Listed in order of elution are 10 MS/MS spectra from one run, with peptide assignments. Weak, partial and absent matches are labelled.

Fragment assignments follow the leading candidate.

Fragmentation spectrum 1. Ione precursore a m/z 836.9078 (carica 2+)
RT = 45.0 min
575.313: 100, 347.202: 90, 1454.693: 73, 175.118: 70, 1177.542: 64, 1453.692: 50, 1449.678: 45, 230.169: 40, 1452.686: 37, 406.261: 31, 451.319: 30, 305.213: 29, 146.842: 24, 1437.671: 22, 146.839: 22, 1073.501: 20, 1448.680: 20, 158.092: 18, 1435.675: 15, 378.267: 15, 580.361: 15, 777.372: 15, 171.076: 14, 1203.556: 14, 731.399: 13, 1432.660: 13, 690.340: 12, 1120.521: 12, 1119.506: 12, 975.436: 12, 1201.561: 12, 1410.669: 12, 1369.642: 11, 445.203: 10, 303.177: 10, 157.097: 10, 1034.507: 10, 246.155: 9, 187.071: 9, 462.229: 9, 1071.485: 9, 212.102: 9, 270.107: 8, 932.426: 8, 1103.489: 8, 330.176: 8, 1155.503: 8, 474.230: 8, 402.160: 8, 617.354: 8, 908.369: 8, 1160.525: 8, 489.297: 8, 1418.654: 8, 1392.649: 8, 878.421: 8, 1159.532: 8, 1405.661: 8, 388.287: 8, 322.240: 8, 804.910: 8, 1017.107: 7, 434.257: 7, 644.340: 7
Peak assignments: 175.118 is y1, 246.155 is y2, 347.202 is y3, 462.229 is y4, 575.313 is y5, 690.340 is y6, 777.372 is y7, 878.421 is y8, 1120.521 is y10, 406.261 is b1, 158.092 is y1-NH3, 330.176 is y3-NH3, 445.203 is y4-NH3, 975.436 is y9-NH3, 1103.489 is y10-NH3, 1203.556 is y11-CH4SO, 489.297 is b2-CH4SO, 617.354 is b3-CH4SO, 731.399 is b4-CH4SO, 1034.507 is b7-CH4SO, 378.267 is a1, 804.910 is precursor-CH4SO^2, 305.213 is tag ion
Sequence: [+304.2071]-TM[+15.9949]QNTSDLDTAR - 0.99
Chemical formula: C60[13C]7H114N18[15N]2O27S | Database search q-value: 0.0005

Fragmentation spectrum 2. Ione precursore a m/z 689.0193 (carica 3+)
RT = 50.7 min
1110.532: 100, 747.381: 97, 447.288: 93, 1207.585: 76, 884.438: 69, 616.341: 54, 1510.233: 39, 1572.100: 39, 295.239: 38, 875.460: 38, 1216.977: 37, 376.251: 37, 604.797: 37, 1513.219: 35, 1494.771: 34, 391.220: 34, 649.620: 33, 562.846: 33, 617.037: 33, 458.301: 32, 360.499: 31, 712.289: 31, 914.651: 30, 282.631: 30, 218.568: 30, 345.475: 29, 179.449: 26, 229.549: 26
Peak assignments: 616.341 is y5, 747.381 is y6, 884.438 is y7, 1110.532 is y9, 1207.585 is y10, 376.251 is b1, 447.288 is b2
Sequence: [+304.2071]-AAPGQEPPEHMAELQR - 0.90
Chemical formula: C82[13C]7H142N24[15N]2O28S | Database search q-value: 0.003

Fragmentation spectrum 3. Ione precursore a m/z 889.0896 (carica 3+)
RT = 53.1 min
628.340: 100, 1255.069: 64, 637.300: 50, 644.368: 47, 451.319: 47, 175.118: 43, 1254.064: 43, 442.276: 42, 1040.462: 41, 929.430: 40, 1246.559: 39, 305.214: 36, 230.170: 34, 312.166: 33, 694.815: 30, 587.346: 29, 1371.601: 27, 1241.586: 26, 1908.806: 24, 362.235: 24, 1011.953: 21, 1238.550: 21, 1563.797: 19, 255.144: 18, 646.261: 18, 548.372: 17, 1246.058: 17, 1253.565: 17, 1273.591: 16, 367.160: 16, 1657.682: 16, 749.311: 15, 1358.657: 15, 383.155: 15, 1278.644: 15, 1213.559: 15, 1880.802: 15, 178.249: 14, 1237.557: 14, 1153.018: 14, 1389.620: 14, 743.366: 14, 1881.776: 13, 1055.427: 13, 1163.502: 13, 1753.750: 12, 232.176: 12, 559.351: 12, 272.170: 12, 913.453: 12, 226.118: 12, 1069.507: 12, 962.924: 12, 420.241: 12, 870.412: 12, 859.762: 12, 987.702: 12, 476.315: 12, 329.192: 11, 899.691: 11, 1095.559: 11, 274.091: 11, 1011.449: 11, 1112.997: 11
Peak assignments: 175.118 is y1, 272.170 is y2, 329.192 is y3, 442.276 is y4, 628.340 is y6, 743.366 is y7, 929.430 is y9, 1273.591 is y12, 637.300 is y12^2, 694.815 is y13^2, 962.924 is y19^2, 1011.449 is y20^2, 362.235 is b1, 587.346 is b3, 644.368 is b4, 255.144 is y2-NH3, 312.166 is y3-NH3, 1371.601 is y13-NH3, 1753.750 is y17-NH3, 1237.557 is b23-NH3^2, 559.351 is a3, 226.118 is internal PQ, 383.155 is internal PP[+15.9949]GD, 305.214 is tag ion, 1011.953 is y20^2+i
Sequence: [+304.2071]-GPQGPPGPP[+15.9949]GDDGMRGEDGEIGPR - 0.65 / [+304.2071]-GPQGPP[+15.9949]GPPGDDGMRGEDGEIGPR - 0.30

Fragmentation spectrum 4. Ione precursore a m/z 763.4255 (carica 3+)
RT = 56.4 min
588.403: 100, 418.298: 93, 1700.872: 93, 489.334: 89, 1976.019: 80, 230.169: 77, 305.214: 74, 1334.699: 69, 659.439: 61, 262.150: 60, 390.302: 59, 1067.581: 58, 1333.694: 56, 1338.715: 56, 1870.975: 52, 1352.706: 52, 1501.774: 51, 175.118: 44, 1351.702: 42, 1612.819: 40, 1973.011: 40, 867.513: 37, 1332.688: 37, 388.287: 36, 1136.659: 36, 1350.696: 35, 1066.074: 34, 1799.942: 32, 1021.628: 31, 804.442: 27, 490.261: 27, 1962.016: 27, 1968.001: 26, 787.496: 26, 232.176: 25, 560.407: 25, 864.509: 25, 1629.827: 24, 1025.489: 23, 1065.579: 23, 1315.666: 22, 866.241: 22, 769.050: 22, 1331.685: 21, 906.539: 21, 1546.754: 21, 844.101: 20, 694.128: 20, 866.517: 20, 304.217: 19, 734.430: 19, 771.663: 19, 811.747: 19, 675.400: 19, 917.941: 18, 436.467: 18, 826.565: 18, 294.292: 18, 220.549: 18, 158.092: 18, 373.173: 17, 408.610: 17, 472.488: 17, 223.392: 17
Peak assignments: 175.118 is y1, 262.150 is y2, 490.261 is y4, 1021.628 is y6, 1136.659 is y7, 1338.715 is y9, 1501.774 is y10, 1629.827 is y11, 1700.872 is y12, 1799.942 is y13, 1870.975 is y14, 418.298 is b1, 489.334 is b2, 588.403 is b3, 659.439 is b4, 787.496 is b5, 158.092 is y1-NH3, 1612.819 is y11-NH3, 390.302 is a1, 560.407 is a3, 305.214 is tag ion
Sequence: [+304.2071]-IAVAQYSDDVK[+304.2071]VESR - 0.99
Chemical formula: C88[13C]14H168N22[15N]4O32 | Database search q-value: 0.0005

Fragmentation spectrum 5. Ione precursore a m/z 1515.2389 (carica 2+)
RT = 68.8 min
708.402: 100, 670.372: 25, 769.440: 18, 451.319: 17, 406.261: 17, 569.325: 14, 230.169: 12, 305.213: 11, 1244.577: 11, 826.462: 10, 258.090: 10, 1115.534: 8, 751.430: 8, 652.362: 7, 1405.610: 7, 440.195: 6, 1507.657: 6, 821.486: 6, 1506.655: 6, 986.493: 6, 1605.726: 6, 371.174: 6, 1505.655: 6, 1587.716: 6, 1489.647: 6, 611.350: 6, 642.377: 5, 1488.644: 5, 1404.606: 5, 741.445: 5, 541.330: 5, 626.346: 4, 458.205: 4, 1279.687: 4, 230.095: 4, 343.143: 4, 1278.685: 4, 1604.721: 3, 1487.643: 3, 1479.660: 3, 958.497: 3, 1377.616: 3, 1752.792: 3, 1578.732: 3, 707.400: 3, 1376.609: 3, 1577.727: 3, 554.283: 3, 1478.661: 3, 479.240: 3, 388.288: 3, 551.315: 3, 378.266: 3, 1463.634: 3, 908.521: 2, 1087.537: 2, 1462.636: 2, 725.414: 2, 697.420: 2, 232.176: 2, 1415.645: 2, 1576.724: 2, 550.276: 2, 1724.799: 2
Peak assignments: 451.319 is y1, 611.350 is y2, 708.402 is y3, 821.486 is y4, 908.521 is y5, 1278.685 is y8, 406.261 is b1, 569.325 is b2, 670.372 is b3, 769.440 is b4, 826.462 is b5, 986.493 is b6, 1115.534 is b7, 1244.577 is b8, 1404.606 is b9, 1505.655 is b10, 1604.721 is b11, 551.315 is b2-H2O, 652.362 is b3-H2O, 751.430 is b4-H2O, 1487.643 is b10-H2O, 378.266 is a1, 541.330 is a2, 642.377 is a3, 741.445 is a4, 958.497 is a6, 1087.537 is a7, 1376.609 is a9, 1576.724 is a11, 230.095 is internal PC[+57.0215]-CO, 258.090 is internal PC[+57.0215], 371.174 is internal PC[+57.0215]L, 458.205 is internal PC[+57.0215]LS, 305.213 is tag ion, 1279.687 is y8+i, 1377.616 is a9+i, 1405.610 is b9+i, 1488.644 is b10-H2O+i, 1489.647 is b10-H2O+2i, 1506.655 is b10+i, 1507.657 is b10+2i, 1577.727 is a11+i, 1578.732 is a11+2i, 1605.726 is b11+i
Sequence: [+304.2071]-TYTVGC[+57.0215]EEC[+57.0215]TVFPC[+57.0215]LSIPC[+57.0215]K[+304.2071] - 0.99
Chemical formula: C119[13C]14H211N27[15N]4O40S4 | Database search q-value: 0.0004

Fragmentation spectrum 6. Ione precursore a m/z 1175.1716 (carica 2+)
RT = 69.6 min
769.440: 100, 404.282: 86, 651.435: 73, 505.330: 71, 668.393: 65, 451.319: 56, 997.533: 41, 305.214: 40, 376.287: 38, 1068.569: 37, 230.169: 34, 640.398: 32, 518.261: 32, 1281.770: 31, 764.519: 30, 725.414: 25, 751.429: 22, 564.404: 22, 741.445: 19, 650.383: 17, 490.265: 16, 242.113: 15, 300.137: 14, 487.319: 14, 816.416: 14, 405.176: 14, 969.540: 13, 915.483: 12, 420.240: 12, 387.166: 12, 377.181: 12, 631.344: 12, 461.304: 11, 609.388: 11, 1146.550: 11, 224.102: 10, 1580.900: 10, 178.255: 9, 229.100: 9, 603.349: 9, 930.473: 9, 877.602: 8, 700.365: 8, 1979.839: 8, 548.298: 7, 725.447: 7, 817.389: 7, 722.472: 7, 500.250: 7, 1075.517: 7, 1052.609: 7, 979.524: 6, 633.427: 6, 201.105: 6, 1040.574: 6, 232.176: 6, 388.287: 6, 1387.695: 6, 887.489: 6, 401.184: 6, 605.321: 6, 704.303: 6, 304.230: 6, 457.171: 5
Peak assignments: 451.319 is y1, 564.404 is y2, 651.435 is y3, 764.519 is y4, 877.602 is y5, 1281.770 is y9, 1580.900 is y12, 404.282 is b1, 505.330 is b2, 668.393 is b3, 769.440 is b4, 997.533 is b6, 1068.569 is b7, 633.427 is y3-H2O, 487.319 is b2-H2O, 650.383 is b3-H2O, 751.429 is b4-H2O, 979.524 is b6-H2O, 376.287 is a1, 640.398 is a3, 741.445 is a4, 969.540 is a6, 1040.574 is a7, 201.105 is internal PM-CO, 224.102 is internal PGS-H2O, 229.100 is internal PM, 242.113 is internal PGS, 300.137 is internal PMA, 401.184 is internal TPMA, 405.176 is internal PGSY, 518.261 is internal PGSYL, 631.344 is internal PGSYLI, 305.214 is tag ion
Sequence: [+304.2071]-VTYTPMAPGSYLISIK[+304.2071] - 0.99
Chemical formula: C97[13C]14H179N19[15N]4O29S | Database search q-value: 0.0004

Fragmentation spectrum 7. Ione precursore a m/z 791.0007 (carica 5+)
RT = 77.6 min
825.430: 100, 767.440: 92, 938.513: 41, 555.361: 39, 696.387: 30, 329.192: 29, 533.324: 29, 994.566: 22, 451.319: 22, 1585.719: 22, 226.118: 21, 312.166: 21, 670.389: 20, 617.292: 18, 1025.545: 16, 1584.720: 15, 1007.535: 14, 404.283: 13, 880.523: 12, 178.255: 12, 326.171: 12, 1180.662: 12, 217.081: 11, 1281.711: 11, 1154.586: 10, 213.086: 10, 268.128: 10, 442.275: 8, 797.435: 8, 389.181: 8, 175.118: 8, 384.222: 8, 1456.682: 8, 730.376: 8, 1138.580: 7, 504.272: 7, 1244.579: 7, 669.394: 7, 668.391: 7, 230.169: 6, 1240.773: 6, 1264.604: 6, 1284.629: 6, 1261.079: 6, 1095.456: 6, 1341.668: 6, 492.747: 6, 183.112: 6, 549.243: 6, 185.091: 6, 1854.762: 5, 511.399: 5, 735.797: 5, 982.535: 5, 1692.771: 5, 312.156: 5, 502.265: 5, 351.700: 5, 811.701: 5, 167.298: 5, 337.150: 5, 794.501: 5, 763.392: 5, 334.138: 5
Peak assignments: 175.118 is y1, 329.192 is y3, 442.275 is y4, 555.361 is y5, 670.389 is y6, 767.440 is y7, 384.222 is y7^2, 880.523 is y8, 994.566 is y9, 1180.662 is y11, 1281.711 is y12, 404.283 is b1, 533.324 is b2, 696.387 is b3, 825.430 is b4, 938.513 is b5, 1025.545 is b6, 1154.586 is b7, 1584.720 is b11, 312.166 is y3-NH3, 1007.535 is b6-H2O, 668.391 is a3, 797.435 is a4, 185.091 is internal PS, 213.086 is internal PD, 217.081 is internal SE, 226.118 is internal PQ, 326.171 is internal DLP, 389.181 is internal PQY, 502.265 is internal PQYL, 617.292 is internal PQYLD, 730.376 is internal PQYLDL, 1585.719 is b11+i
Sequence: [+304.2071]-VEYELSEEGDEPQYLDLPSTATSVNIPDLLPGR - 0.99
Chemical formula: C168[13C]7H273N39[15N]2O62 | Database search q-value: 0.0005

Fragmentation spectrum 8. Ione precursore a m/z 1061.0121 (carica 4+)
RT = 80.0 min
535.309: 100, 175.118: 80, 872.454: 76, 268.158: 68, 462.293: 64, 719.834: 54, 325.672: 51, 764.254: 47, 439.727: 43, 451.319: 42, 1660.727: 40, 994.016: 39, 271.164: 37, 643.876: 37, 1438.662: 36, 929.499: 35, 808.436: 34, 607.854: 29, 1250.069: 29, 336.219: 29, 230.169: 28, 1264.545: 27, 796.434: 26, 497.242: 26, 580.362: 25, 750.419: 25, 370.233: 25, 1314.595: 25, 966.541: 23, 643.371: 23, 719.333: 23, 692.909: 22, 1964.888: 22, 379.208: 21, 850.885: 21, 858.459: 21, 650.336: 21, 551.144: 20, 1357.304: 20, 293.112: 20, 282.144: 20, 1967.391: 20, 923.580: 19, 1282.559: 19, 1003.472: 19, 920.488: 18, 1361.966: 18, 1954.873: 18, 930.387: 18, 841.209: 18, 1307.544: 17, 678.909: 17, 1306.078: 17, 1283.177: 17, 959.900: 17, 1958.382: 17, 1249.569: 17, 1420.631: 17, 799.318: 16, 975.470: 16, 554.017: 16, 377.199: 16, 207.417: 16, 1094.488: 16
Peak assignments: 175.118 is y1, 535.309 is y4, 268.158 is y4^2, 650.336 is y5, 325.672 is y5^2, 439.727 is y7^2, 497.242 is y8^2, 719.333 is y12^2, 1249.569 is y21^2, 923.580 is b3, 462.293 is b3^2, 607.854 is b5^2, 643.371 is b6^2, 692.909 is b7^2, 750.419 is b8^2, 872.454 is b10^2, 975.470 is y8-H2O, 1307.544 is y11-NH3, 1420.631 is y12-NH3, 920.488 is b11-NH3^2, 1250.069 is y21^2+i
Sequence: [+304.2071]-K[+304.2071]ADYQAVDDEIEANLEEFDISEDDIDDGFRR - 0.90
Chemical formula: C170[13C]14H280N42[15N]4O68 | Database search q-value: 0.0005

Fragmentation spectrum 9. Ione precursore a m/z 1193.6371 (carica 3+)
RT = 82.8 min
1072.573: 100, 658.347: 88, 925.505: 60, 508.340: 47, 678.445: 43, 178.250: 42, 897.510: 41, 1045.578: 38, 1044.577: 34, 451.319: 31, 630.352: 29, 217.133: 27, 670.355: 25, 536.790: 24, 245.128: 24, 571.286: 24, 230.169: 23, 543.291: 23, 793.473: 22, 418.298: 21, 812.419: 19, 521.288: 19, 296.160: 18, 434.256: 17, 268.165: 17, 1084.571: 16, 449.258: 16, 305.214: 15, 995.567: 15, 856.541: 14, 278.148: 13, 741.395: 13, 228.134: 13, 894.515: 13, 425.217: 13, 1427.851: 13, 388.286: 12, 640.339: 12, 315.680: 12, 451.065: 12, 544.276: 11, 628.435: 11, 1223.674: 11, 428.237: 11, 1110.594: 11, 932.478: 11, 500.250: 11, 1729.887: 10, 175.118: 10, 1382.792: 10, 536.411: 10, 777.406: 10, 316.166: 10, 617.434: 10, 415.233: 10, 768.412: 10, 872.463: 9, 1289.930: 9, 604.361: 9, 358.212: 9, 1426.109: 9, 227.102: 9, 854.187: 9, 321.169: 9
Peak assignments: 451.319 is y1, 508.340 is y2, 678.445 is y4, 793.473 is y5, 894.515 is y6, 995.567 is y7, 1110.594 is y8, 1223.674 is y9, 434.256 is b1, 521.288 is b2, 658.347 is b3, 812.419 is b5, 925.505 is b6, 1072.573 is b7, 536.790 is b7^2, 640.339 is b3-H2O, 777.406 is b12-H2O^2, 630.352 is a3, 897.510 is a6, 1044.577 is a7, 217.133 is internal FP-CO, 228.134 is internal GAV, 245.128 is internal FP, 268.165 is internal PGL, 278.148 is internal PPT-H2O, 296.160 is internal PPT, 316.166 is internal APF, 358.212 is internal LFP, 415.233 is internal PGLF, 500.250 is internal PPTFG, 544.276 is internal PFLAD, 571.286 is internal PPTFGA, 305.214 is tag ion, 1045.578 is a7+i
Sequence: [+304.2071]-ESHPGLFPPTFGAVAPFLADLDTTDGLGK[+304.2071] - 0.99
Chemical formula: C153[13C]14H254N34[15N]4O48 | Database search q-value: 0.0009

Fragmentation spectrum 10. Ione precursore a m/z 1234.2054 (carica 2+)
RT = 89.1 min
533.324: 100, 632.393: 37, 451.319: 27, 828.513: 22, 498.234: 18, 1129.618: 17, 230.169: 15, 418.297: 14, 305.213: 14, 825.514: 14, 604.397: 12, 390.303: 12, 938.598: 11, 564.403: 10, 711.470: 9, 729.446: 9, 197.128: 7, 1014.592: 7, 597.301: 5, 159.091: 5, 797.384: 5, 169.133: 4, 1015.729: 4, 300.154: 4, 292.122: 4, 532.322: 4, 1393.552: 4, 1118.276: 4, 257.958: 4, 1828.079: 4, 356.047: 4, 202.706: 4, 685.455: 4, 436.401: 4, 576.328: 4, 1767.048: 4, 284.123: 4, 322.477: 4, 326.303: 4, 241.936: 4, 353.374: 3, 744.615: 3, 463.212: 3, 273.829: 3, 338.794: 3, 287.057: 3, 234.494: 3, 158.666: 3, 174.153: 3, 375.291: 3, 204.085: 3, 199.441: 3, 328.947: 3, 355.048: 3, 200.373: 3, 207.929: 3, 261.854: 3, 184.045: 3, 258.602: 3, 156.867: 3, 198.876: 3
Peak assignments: 451.319 is y1, 564.403 is y2, 711.470 is y3, 825.514 is y4, 938.598 is y5, 418.297 is b1, 533.324 is b2, 632.393 is b3, 729.446 is b4, 828.513 is b5, 1014.592 is b6, 1129.618 is b7, 390.303 is a1, 604.397 is a3, 169.133 is internal VP-CO, 197.128 is internal VP, 300.154 is internal VEA, 498.234 is internal PVWD, 597.301 is internal PVWDV, 159.091 is immonium W, 305.213 is tag ion
Sequence: [+304.2071]-LDVPVWDVEATLNFLK[+304.2071] - 0.99
Chemical formula: C104[13C]14H185N21[15N]4O31 | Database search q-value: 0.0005

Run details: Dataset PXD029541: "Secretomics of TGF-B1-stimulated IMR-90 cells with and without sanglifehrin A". Sample source (organism): Homo sapiens. Conditioned medium (secretome) of IMR-90 fibroblasts; trypsin digestion, TMT labelling, pooling and fractionation; LC-MS/MS on an Orbitrap Fusion Lumos. Sample details: strain: IMR-90; material: lung fibroblast culture supernatant (secretome); method: TMT multiplexed, Orbitrap Fusion Lumos; extract: tryptic peptides. The protein sample was treated with trypsin for digestion.